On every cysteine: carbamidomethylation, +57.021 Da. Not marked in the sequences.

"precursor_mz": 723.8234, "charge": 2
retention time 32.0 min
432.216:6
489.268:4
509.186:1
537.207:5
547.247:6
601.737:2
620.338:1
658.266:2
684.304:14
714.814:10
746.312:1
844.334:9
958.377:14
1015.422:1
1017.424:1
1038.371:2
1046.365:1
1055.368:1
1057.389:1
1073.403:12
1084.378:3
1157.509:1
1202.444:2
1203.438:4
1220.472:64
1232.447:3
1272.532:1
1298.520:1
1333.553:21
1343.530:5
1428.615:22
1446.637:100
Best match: LLFDNCHDAADR (near certain)
Monoisotopic mass: 1445.6358 Da | Mass error: -2.4 ppm | Observed mass: 1445.632 Da
Peak assignments:
1446.64 → prec
1220.47 → y10
1333.55 → y11
684.30 → y6
958.38 → y8
1073.40 → y9
714.81 → prec-H2O++
844.33 → y7
547.25 → y5
432.22 → y4
537.21 → y9++
489.27 → b4
1203.44 → y10-NH3
601.74 → y10-H2O++
1015.42 → b8
1272.53 → b11
746.31 → b6-NH3
1157.51 → b10

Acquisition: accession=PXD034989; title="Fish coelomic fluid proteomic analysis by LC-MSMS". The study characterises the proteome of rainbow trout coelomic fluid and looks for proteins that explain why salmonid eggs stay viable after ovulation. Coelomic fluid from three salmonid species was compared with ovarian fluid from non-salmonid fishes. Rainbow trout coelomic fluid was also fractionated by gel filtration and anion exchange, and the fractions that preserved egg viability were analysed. Proteins were cut into peptides with trypsin. Data acquired on timsTOF Pro.